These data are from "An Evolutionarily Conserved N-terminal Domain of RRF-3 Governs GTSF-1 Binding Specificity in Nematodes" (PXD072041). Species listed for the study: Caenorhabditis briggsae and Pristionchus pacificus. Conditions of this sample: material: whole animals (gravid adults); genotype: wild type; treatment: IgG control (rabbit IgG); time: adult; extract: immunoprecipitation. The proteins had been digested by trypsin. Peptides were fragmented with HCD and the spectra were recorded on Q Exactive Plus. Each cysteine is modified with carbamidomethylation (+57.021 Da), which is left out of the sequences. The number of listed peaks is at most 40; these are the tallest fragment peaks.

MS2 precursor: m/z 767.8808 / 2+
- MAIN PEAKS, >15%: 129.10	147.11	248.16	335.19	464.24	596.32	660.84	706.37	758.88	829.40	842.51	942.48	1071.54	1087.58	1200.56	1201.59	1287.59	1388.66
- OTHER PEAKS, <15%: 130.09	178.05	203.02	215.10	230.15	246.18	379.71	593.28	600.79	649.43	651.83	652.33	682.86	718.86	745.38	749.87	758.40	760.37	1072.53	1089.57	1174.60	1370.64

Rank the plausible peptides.
VDELRTDIEESTK
Certainty: 90%

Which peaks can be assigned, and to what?
129.10  y1-H2O
130.09  y1-NH3
147.11  y1
215.10  b2
230.15  y2-H2O
248.16  y2
335.19  y3
464.24  y4
593.28  y5
596.32  y10^2
600.79  b10^2
651.83  y11-H2O^2
652.33  y11-NH3^2
660.84  y11^2
706.37  y6
758.88  precursor-H2O^2
829.40  b7
942.48  b8
1071.54  b9
1174.60  y10-NH3
1200.56  b10
1287.59  b11
1370.64  b12-H2O
1388.66  b12

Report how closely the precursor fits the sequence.
The expected m/z is 767.8834, making the error -3.4 ppm.

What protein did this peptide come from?
Uncharacterized protein (WBGene00104946, A0A8R1YFW3, Pristionchus pacificus), residues 2510 to 2522.

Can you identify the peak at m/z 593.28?
The ion observed at m/z 593.28 is y5. It represents the last 5 residues (EESTK), charge 1+.

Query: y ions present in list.
y1, y2, y3, y4, y5, y6, y10 and y11.